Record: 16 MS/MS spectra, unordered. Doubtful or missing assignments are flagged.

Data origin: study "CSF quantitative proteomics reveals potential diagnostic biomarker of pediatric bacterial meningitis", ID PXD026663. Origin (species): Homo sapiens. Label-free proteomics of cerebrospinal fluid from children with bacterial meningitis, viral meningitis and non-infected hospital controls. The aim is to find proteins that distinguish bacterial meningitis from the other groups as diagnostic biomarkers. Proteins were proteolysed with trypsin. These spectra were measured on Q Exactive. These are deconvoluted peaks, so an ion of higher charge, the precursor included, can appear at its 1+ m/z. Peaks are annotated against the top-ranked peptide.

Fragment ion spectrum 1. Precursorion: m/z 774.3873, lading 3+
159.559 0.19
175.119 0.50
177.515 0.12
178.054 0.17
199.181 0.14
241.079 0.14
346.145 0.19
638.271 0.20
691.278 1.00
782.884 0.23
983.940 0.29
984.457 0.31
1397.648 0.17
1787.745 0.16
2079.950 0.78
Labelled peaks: y(6)-17 (691.278); y(18) (2079.950); y(1) (175.119); y(8) (984.457); y(17)^2 (983.940); y(6)-17^2 (346.145)
Rank 1: KLISVDTEHSNIYLQNGPDR, carrying a sodium ion in place of a proton (+21.982 Da) at an undetermined site
Confidence: uncertain

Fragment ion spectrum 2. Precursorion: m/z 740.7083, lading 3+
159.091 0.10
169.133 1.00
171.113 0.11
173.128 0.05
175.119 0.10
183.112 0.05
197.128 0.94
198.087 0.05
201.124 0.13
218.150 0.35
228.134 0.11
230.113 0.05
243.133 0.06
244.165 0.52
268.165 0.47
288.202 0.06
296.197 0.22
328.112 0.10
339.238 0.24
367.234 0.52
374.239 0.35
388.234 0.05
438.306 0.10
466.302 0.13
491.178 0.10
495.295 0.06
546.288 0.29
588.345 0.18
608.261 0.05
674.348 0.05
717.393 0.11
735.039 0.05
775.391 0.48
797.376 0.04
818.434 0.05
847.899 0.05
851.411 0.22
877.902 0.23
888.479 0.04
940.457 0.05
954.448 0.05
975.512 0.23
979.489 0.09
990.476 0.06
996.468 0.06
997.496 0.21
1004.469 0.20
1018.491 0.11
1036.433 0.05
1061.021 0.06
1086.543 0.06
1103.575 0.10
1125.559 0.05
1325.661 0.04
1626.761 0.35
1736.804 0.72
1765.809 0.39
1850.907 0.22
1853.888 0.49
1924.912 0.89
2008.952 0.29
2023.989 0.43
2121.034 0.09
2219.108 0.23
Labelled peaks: a(2) (169.133); b(2) (197.128); y(19) (1924.912); y(17)-18 (1736.804); b(4) (367.234); y(18) (1853.888); y(8) (775.391); PVA internal (268.165); y(20) (2023.989); y(2) (218.150); y(16) (1626.761); y(4) (374.239); y(6) (546.288); a(4) (339.238); y(17)^2 (877.902); y(10) (975.512); b(3) (296.197); b(5) (466.302); y(2)-17 (201.124); b(10) (1018.491); VA internal (171.113); VQ internal (228.134); y(11) (1103.575); a(5) (438.306); y(21) (2121.034); PVAVQ internal (495.295); y(11)-17 (1086.543); y(21)^2 (1061.021); y(19)-17^2 (954.448); y(7) (674.348); precursor-17^3 (735.039); TQ internal (230.113); y(9) (888.479)
Rank 1: VPVAVQGEDTVQSLTQGDGVAK and a sodium ion in place of a proton (+21.982 Da), position not fixed by the fragments
Confidence: probable

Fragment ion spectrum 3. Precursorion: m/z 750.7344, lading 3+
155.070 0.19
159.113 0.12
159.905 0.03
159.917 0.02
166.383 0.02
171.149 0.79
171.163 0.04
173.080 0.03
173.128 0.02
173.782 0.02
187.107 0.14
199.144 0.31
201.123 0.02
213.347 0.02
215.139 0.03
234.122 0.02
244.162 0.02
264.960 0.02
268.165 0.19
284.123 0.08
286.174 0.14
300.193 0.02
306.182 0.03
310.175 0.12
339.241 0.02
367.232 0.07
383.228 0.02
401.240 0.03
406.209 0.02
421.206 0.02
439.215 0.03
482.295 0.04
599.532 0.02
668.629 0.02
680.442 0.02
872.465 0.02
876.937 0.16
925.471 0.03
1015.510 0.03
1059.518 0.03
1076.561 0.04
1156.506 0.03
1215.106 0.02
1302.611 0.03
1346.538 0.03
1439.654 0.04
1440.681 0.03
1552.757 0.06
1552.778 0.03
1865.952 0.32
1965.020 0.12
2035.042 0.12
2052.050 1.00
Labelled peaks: y(17) (2052.050); a(2) (171.149); y(15) (1865.952); b(2) (199.144); b(3)-18 (268.165); y(14)^2 (876.937); b(3) (286.174); VS internal (187.107); VS-28 internal (159.113); y(16) (1965.020); y(2) (310.175); b(4)-18 (367.232); y(12) (1552.757); y(11) (1439.654); SVLT internal (401.240); y(8) (1059.518); LT internal (215.139); y(10) (1302.611); TV internal (201.123); SVL internal (300.193); TV-28 internal (173.128)
Rank 1: VVSVLTVLHQDWLNGKEYK with a sodium ion in place of a proton (+21.982 Da); the site is not settled
Confidence: probable

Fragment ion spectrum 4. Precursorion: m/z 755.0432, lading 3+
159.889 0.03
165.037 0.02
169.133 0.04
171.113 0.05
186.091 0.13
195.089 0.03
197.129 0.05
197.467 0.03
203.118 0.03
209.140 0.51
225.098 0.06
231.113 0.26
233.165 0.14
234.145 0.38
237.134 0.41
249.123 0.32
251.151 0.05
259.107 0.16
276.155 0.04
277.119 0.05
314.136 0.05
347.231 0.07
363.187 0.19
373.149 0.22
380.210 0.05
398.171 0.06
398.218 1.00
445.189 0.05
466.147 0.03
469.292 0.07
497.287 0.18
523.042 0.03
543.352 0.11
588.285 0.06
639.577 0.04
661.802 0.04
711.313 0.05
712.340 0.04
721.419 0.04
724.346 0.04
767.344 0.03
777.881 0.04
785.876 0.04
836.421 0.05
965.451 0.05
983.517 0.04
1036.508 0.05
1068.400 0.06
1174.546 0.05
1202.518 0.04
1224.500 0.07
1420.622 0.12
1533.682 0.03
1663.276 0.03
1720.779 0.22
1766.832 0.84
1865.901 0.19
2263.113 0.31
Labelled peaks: b(3) (398.218); y(16) (1766.832); HV-28 internal (209.140); HV internal (237.134); y(2) (234.145); TF internal (249.123); precursor (2263.113); TF-18 internal (231.113); b(15) (1720.779); y(17) (1865.901); b(4) (497.287); FE-18 internal (259.107); a(2) (233.165); y(5) (543.352); y(3) (347.231); a(4) (469.292); LH internal (251.151); FE internal (277.119); PDT internal (314.136); b(3)-18 (380.210); VP internal (197.129); y(9) (983.517); VP-28 internal (169.133); y(14)^2 (777.881); GH internal (195.089)
Rank 1: FLHVPDTFEGHFDGVPVISK plus a sodium ion in place of a proton (+21.982 Da), site not determined
Confidence: uncertain

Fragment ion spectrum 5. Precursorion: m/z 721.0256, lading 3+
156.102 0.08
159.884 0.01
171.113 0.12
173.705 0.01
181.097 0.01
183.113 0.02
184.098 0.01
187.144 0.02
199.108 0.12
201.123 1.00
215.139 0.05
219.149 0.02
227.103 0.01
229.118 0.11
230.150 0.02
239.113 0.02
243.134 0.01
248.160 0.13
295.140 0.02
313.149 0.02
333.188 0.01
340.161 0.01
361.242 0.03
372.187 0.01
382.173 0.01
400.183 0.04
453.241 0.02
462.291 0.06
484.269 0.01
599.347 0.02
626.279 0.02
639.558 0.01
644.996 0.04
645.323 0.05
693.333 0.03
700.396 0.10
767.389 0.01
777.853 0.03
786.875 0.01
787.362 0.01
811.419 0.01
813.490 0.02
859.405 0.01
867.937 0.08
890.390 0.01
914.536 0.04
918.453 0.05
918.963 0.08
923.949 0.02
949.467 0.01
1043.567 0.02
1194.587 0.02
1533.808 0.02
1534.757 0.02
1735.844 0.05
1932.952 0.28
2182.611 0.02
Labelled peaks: a(2) (201.123); y(17) (1932.952); y(2) (248.160); PT-28 internal (171.113); PT internal (199.108); b(2) (229.118); y(6) (700.396); y(15)^2 (867.937); y(16)^2 M+1 (918.963); y(4) (462.291); y(16)^2 (918.453); TL internal (215.139); PTNS internal (400.183); y(8) (914.536); y(3) (361.242); TL-28 internal (187.144); PTN internal (313.149); TH internal (239.113); y(5) (599.347); y(2)-18 (230.150); PTN-18 internal (295.140); y(9) (1043.567); TLTH internal (453.241); y(7) (813.490); y(10) (1194.587); PTNSPE internal (626.279); PE internal (227.103); PT-18 internal (181.097); b(9)-18 (949.467); EL internal (243.134); y(13)^2 (767.389); y(15)-17^2 (859.405); THT internal (340.161)
Rank 1: DIPTNSPELEETLTHTITK plus a sodium ion in place of a proton (+21.982 Da), site not determined
Confidence: probable

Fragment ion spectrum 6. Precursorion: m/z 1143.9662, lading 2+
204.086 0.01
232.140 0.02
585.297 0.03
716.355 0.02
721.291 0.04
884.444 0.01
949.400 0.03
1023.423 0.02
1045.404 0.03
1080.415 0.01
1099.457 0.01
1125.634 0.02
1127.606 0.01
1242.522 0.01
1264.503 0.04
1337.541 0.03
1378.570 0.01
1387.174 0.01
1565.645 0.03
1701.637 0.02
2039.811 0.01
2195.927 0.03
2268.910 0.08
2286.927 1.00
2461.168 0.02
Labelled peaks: precursor (2286.927); b(11) (1264.503); y(9) (1023.423); y(11)-17 (1242.522)
Rank 1: SC(+57.02)ESNSPFPVHPGTAEC(+57.02)C(+57.02)TK + a sodium ion in place of a proton (+21.982 Da) (site open)
Confidence: uncertain

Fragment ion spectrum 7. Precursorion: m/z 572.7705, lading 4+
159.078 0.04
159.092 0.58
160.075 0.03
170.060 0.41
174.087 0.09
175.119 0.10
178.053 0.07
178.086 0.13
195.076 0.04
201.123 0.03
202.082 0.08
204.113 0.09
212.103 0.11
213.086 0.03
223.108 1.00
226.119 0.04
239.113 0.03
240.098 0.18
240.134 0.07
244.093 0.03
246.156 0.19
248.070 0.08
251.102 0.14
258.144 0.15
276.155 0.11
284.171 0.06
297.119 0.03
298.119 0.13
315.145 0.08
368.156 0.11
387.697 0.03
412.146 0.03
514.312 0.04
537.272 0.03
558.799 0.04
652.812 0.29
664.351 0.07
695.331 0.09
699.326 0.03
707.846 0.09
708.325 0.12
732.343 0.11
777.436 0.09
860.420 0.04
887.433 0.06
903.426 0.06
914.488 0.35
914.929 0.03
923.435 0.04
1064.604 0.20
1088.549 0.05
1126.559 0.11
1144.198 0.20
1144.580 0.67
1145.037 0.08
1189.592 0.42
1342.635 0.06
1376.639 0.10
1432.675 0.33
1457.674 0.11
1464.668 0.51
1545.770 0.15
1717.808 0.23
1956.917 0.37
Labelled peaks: imm W (159.092); y(9) (1189.592); y(11) (1432.675); y(10)^2 (652.812); y(14) (1717.808); y(2) (246.156); y(12) (1545.770); b(2)-17 (298.119); y(11)-17^2 (708.325); y(1) (175.119); b(2) (315.145); y(7) (903.426); y(8) (1088.549); y(15)^2 (923.435); y(15)-17^2 (914.929); y(6)^2 (387.697)
Rank 1: WQQQGDLQDTK(+57.02)ENREEAR
Confidence: probable
Explained intensity: 30%

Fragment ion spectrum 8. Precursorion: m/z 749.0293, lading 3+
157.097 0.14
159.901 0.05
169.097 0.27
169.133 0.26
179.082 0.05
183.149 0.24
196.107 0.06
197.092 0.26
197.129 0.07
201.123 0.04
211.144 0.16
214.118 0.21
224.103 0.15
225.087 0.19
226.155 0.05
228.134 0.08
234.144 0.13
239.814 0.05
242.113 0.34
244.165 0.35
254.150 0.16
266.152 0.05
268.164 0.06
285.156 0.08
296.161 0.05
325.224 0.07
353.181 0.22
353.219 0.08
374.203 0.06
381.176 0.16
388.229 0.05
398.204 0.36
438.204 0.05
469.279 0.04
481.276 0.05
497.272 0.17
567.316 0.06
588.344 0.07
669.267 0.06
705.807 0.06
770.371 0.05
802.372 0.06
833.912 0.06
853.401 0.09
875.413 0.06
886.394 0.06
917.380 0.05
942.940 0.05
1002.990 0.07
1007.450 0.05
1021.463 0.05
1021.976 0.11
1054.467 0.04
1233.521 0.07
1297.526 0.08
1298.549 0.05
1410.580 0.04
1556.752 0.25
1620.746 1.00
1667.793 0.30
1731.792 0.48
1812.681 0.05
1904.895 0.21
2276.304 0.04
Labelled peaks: y(14) (1620.746); y(15)-17 (1731.792); b(4) (398.204); b(2) (242.113); PV-28 internal (169.133); y(14)-64 (1556.752); PI-28 internal (183.149); a(2) (214.118); y(17) (1904.895); b(5) (497.272); PI internal (211.144); y(3) (381.176); PVG internal (254.150); b(2)-18 (224.103); VG internal (157.097); y(2) (234.144); y(11) (1297.526); GVQ internal (285.156); VQ internal (228.134); PVGV internal (353.219); y(11)-64 (1233.521); PV internal (197.129); y(12)^2 (705.807); y(14)-17^2 (802.372); y(4)-64 (374.203); PILNE internal (567.316); y(6) (669.267); PVGVQ internal (481.276); y(8) (917.380); y(4) (438.204); a(5) (469.279)
Rank 1: (+57.02)-SPVGVQPILNEHTFC(+57.02)AGM(+15.99)SK
Confidence: favoured

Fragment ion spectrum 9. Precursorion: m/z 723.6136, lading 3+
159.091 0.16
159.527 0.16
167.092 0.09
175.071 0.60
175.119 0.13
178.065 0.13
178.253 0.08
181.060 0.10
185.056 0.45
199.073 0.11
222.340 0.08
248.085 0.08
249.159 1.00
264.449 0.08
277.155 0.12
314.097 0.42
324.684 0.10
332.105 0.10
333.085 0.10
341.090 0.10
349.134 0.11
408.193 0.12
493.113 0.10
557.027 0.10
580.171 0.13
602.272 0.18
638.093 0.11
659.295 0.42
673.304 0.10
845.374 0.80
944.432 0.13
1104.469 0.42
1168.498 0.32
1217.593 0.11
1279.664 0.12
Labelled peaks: y(6) (845.374); a(2) (175.071); b(2)-18 (185.056); y(8) (1104.469); b(3)-18 (314.097); y(5) (659.295); y(4) (602.272); imm W (159.091); y(7) (944.432); y(3) (408.193); C(+57.02)C(+57.02)GD internal (493.113); y(10)^2 (673.304); C(+57.02)GD internal (333.085); b(3) (332.105)
Rank 1: DSEC(+57.02)C(+57.02)GDQLC(+57.02)VWGH(+57.02)C(+57.02)TK
Confidence: probable
Explained intensity: 55%

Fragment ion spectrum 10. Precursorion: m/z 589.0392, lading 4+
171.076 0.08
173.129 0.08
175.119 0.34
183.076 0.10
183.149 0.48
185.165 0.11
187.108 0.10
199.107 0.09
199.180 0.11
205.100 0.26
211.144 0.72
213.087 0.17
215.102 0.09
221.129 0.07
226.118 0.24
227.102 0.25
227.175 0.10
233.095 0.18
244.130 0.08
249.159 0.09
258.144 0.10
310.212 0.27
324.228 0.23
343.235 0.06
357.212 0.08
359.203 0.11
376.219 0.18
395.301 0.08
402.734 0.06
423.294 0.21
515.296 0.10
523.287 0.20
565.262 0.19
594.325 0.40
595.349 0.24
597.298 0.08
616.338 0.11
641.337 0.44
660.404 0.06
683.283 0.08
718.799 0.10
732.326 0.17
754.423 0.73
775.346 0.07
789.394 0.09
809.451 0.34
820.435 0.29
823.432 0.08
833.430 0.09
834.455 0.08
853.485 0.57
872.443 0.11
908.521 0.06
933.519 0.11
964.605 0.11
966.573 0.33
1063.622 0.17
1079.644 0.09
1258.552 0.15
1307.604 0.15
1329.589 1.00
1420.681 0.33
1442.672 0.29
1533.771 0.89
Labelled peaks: y(5) (594.325); y(4) (523.287); y(3) (376.219); b(13)^2 (718.799); y(2)-17 (258.144); b(12)^2 (683.283); b(14)^2 (775.346); y(7)^2 (402.734)
Rank 1: KGDTFSC(+57.02)M(+15.99)VGHEALPLAFTQK
Confidence: outside chance

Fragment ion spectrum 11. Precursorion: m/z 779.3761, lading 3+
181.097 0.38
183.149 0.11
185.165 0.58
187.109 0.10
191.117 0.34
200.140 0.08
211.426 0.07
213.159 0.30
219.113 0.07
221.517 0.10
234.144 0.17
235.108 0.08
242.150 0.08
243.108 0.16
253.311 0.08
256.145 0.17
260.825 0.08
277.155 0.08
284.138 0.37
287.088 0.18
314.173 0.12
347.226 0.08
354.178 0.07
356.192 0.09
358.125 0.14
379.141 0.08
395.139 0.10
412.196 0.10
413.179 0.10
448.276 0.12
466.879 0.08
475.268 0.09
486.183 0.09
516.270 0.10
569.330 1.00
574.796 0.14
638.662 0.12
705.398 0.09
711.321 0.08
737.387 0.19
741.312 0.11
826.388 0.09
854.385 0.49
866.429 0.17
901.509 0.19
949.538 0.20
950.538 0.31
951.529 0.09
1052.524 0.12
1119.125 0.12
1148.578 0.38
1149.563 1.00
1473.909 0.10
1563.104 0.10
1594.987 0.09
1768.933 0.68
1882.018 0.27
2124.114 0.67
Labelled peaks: y(10) (1149.563); b(7) (854.385); a(2) (191.117); y(7) (737.387); y(2) (234.144); y(8) (866.429); y(4) (448.276); y(9) (1052.524); b(6) (741.312); PWQ(+0.98) internal (413.179); FC(+57.02)S internal (395.139); a(7) (826.388); y(3) (347.226); b(3) (379.141); b(2) (219.113)
Rank 1: AFC(+57.02)SFQIYAVPWQ(+0.98)GTMTLSK
Confidence: secure
Explained intensity: 28%

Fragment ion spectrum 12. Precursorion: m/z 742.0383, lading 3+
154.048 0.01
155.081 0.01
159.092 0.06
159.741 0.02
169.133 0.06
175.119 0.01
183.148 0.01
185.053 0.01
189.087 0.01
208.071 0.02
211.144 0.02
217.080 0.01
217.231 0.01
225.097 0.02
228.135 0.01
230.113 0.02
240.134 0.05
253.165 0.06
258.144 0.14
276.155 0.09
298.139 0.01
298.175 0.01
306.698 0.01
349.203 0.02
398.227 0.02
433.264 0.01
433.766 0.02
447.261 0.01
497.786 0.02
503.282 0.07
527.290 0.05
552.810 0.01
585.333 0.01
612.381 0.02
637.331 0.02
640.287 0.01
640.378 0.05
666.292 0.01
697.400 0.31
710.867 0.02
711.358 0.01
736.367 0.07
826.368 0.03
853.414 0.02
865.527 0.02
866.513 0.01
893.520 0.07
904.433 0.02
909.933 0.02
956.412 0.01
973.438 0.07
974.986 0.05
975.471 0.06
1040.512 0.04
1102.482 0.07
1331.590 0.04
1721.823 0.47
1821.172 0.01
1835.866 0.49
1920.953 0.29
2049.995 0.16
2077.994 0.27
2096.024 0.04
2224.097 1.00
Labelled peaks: precursor (2224.097); b(15) (1835.866); b(14) (1721.823); b(6) (697.400); b(17) (2077.994); a(17) (2049.995); y(2)-18 (258.144); y(2) (276.155); y(8) (1102.482); y(4) (503.282); y(7) (973.438); precursor-17^3 (736.367); b(8) (893.520); imm W (159.092); b(2)-17 (253.165); b(4) (527.290); b(5) (640.378); b(16)^2 (974.986); y(10) (1331.590); y(6) (826.368); b(6)^2 (349.203); a(8) (865.527); b(15)-17^2 (909.933); a(5) (612.381); TQ internal (230.113); b(9)^2 (497.786); y(15)-18^2 (904.433); y(5) (640.287); y(10)^2 (666.292); b(10)-18^2 (552.810); y(7)-17 (956.412); GP internal (155.081); NL internal (228.135); PVT internal (298.175); b(8)^2 (447.261)
Rank 1: LREQLGPVTQEFWDNLEK plus a sodium ion in place of a proton (+21.982 Da), site not determined
Confidence: probable

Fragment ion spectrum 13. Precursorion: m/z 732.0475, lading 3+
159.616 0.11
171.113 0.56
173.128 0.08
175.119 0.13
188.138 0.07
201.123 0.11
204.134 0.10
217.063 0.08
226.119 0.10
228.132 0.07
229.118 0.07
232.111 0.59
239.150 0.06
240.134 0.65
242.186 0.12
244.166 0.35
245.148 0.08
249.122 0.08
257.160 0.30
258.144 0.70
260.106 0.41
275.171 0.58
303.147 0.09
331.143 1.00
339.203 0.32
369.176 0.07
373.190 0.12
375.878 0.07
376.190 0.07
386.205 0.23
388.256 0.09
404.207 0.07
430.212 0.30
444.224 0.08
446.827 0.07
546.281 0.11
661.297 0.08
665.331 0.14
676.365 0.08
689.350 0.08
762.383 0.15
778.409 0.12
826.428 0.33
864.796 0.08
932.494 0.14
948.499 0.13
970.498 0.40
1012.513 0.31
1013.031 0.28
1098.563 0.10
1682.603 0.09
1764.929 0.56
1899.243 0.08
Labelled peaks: nothing assigned
Rank 1: unknown

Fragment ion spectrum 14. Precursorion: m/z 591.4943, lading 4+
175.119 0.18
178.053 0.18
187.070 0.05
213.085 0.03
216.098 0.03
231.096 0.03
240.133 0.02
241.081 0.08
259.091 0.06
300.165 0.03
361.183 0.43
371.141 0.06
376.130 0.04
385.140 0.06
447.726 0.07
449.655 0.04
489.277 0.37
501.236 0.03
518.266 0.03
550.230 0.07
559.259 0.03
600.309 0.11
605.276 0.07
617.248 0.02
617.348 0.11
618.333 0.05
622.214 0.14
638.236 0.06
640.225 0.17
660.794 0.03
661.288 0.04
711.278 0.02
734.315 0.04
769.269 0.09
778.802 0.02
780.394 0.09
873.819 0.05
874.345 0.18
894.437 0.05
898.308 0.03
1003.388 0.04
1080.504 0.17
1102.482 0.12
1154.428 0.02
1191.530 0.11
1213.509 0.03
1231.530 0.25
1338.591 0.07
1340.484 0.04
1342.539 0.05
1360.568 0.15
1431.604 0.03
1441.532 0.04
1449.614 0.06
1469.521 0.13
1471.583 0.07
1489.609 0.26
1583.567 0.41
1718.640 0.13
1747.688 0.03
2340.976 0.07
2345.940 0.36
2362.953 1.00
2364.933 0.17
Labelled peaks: precursor (2362.953); y(3) (361.183); b(13) (1583.567); y(4) (489.277); y(12) (1489.609); y(1) (175.119); b(7) (874.345); y(9) (1080.504); y(11) (1360.568); b(12) (1469.521); y(5)-17 (600.309); y(10)-18 (1191.530); y(6) (780.394); EE-18 internal (241.081); y(12)-18 (1471.583); y(10)^2 (605.276); y(7)^2 (447.726); EE internal (259.091); EG internal (187.070); y(7) (894.437); b(14)^2 (873.819); y(11)-18 (1342.539); b(11) (1340.484); b(8) (1003.388); a(12) (1441.532); y(5)-18^2 (300.165); EE-28 internal (231.096); b(4) (501.236); b(2) (216.098); y(14) (1747.688); b(9) (1154.428)
Rank 1: SQREDEEEEEGENYQKGER + a sodium ion in place of a proton (+21.982 Da) (site open)
Confidence: probable

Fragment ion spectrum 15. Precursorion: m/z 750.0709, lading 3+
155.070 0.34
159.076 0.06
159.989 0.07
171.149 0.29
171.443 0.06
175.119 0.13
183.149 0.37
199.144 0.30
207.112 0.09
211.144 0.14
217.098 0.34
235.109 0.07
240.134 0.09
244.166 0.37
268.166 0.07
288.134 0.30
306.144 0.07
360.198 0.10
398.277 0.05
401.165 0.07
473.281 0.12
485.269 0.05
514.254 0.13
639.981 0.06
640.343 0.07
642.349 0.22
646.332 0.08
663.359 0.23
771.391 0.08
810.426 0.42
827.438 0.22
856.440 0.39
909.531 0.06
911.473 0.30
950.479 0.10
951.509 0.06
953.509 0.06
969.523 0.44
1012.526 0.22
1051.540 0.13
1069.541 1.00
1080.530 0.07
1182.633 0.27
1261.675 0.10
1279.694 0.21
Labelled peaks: y(9) (1069.541); b(9) (969.523); y(6) (810.426); b(8) (856.440); LP-28 internal (183.149); b(2) (199.144); y(7) (911.473); a(2) (171.149); y(10) (1182.633); y(5) (663.359); y(8) (1012.526); y(11) (1279.694); LP internal (211.144); y(9)-18 (1051.540); y(1) (175.119); PSTDL internal (514.254); y(4) (473.281); y(3) (360.198); y(11)-18 (1261.675); y(5)-17 (646.332); PSTD internal (401.165); y(11)^2 (640.343); b(5)-18^2 (268.166); GT internal (159.076); b(9)-18 (951.509); b(9)^2 (485.269)
Rank 1: VVEKPSTDLPLGTTFW(+3.99)LGQR
Confidence: probable
Explained intensity: 68%

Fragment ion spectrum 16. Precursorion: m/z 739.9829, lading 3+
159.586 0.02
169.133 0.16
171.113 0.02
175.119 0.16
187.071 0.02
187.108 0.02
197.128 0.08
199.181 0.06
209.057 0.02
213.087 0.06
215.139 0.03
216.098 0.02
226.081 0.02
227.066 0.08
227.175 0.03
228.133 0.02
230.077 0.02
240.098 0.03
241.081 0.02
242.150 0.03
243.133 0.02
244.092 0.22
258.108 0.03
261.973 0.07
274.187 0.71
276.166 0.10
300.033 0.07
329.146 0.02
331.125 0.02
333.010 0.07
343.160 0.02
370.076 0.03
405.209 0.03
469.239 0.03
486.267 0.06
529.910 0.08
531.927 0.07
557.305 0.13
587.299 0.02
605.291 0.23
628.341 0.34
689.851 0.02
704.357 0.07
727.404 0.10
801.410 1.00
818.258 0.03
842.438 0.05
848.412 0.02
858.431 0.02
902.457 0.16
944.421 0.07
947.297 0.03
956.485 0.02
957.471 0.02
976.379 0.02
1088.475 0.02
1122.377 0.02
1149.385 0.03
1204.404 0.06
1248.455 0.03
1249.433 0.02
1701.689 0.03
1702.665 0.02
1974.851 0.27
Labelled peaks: y(2) (274.187); y(6) (628.341); y(18) (1974.851); b(2) (244.092); y(1) (175.119); y(5) (557.305); y(7) (727.404); b(2)-17 (227.066); y(17)^2 (944.421); PD internal (213.087); y(4) (486.267); y(8) (842.438); b(10) (1149.385); VAA internal (242.150); y(4)-17 (469.239); VA internal (171.113); a(2) (216.098); b(2)-18 (226.081); y(9) (956.485); b(3) (331.125); LN internal (228.133); NDV internal (329.146); LND internal (343.160); ND internal (230.077)
Rank 1: DQSGEYEC(+57.02)SALNDVAAPDVR plus a sodium ion in place of a proton (+21.982 Da), site not determined
Confidence: probable